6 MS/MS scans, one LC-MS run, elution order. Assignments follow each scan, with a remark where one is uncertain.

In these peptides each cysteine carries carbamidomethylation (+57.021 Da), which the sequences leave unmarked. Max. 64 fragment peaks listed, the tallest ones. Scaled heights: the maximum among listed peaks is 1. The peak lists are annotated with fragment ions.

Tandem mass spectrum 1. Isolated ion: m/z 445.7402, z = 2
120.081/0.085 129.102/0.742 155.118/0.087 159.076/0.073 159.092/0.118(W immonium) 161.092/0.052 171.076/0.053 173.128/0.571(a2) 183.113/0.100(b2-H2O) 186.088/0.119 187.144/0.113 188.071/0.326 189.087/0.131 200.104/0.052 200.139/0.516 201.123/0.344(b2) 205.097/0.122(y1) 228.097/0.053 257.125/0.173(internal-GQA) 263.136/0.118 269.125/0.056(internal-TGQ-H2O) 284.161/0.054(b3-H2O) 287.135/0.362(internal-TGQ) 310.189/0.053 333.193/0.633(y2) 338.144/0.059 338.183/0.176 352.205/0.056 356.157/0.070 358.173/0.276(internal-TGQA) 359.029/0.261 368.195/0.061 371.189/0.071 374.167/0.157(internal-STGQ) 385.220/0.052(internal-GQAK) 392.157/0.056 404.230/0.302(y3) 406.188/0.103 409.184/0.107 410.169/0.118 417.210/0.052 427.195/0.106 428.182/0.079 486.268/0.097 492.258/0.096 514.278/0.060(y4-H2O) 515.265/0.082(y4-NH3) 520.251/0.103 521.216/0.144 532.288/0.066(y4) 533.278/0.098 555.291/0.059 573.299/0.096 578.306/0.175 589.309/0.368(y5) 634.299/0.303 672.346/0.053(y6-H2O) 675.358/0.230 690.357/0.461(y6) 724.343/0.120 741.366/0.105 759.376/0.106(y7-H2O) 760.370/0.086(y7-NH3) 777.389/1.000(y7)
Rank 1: ISTGQAKW
Certainty: very high
Share of listed intensity explained: 50%; Residues whose order the peaks leave open: none

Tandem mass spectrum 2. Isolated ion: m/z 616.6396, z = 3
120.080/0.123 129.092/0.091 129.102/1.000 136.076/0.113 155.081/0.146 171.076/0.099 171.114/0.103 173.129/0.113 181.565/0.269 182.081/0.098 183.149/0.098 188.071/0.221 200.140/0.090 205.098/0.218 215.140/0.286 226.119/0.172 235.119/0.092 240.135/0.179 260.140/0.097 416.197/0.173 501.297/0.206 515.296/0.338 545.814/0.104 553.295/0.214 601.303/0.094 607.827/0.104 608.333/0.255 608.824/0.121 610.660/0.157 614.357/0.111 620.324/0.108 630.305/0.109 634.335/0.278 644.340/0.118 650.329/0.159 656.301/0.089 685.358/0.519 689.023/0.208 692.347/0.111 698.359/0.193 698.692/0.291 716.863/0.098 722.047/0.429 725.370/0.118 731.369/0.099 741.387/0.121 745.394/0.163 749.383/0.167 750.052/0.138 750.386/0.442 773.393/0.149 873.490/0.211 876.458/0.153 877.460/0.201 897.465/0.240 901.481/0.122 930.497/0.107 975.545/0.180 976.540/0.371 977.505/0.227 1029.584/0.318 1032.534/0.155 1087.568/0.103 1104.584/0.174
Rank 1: no reliable match

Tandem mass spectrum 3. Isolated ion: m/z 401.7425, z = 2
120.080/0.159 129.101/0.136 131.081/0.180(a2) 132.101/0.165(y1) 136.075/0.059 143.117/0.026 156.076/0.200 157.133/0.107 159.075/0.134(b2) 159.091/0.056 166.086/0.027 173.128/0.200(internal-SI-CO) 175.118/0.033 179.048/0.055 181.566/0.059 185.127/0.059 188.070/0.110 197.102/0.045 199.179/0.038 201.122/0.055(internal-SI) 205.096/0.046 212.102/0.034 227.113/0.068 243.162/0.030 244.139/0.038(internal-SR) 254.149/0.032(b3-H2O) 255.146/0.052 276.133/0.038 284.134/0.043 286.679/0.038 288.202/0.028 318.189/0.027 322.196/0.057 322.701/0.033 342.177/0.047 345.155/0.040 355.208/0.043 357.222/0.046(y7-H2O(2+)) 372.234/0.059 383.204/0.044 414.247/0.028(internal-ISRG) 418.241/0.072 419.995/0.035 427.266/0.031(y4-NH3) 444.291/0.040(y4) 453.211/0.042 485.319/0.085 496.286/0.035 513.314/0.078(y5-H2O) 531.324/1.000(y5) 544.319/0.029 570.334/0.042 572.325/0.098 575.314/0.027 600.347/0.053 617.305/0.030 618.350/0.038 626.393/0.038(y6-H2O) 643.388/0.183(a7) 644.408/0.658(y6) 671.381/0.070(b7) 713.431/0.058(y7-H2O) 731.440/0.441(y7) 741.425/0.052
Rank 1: ASISRGVL
Certainty: very high
Share of listed intensity explained: 58%; Residues whose order the peaks leave open: R5-V7

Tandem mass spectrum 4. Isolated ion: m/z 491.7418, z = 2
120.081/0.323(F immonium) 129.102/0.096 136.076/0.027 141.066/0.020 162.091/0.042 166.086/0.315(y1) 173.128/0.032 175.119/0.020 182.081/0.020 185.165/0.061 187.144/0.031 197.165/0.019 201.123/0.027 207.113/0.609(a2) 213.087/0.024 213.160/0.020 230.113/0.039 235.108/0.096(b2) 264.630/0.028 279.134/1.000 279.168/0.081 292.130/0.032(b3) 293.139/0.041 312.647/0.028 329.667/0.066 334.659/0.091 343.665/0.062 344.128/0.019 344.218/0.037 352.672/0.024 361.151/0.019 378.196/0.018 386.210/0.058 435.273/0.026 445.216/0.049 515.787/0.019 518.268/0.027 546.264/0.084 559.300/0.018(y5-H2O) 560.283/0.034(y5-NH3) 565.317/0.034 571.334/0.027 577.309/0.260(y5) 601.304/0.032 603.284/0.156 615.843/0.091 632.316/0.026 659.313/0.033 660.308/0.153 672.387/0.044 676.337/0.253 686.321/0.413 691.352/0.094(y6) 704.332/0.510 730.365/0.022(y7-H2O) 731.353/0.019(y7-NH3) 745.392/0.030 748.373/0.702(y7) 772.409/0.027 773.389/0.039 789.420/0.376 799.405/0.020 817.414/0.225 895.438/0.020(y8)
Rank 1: SFGNPRGTF
Certainty: very high
Share of listed intensity explained: 35%; Residues whose order the peaks leave open: P5-T8

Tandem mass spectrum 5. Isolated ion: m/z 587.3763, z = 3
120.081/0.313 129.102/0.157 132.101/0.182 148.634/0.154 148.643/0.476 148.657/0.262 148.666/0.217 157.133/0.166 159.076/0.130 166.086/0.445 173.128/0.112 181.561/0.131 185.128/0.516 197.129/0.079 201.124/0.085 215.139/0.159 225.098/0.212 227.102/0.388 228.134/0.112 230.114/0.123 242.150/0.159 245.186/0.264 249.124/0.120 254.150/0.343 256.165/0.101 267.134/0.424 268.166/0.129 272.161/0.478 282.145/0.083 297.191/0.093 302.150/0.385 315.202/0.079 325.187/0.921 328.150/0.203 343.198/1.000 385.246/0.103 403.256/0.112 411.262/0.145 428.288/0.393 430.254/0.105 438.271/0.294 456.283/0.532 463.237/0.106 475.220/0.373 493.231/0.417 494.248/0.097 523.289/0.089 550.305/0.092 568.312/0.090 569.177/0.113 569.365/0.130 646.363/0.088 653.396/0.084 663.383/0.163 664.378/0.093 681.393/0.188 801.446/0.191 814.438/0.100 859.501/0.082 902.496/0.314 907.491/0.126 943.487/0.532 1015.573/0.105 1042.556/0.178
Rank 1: not identified

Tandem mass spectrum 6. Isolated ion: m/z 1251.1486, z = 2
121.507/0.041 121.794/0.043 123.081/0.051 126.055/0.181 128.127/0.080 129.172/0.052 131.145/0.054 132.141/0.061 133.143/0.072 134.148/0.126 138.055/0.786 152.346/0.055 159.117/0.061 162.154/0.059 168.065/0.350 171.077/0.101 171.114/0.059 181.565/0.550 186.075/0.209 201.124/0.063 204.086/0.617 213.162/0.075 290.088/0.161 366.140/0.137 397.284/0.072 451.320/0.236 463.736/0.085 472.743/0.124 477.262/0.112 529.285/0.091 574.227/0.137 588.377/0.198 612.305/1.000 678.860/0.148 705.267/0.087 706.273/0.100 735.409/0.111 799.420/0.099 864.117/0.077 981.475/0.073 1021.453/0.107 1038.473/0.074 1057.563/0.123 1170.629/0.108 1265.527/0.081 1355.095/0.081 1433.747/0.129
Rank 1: no confident match

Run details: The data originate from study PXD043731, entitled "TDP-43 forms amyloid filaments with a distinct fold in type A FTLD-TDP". Biological source: Homo sapiens. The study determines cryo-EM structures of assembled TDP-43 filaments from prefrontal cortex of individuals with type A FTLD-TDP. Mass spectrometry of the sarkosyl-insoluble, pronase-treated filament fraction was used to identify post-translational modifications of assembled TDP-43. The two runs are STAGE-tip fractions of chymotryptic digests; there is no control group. Sarkosyl-insoluble, pronase-treated TDP-43 filaments dissolved in HFIP, reduced, alkylated, chymotrypsin-digested, STAGE-tip fractionated; nanoLC C18 (HSS T3) on Orbitrap Eclipse, DDA HCD MS2. Proteins were proteolysed with chymotrypsin. Fragment spectra were generated by HCD and measured on Orbitrap Eclipse.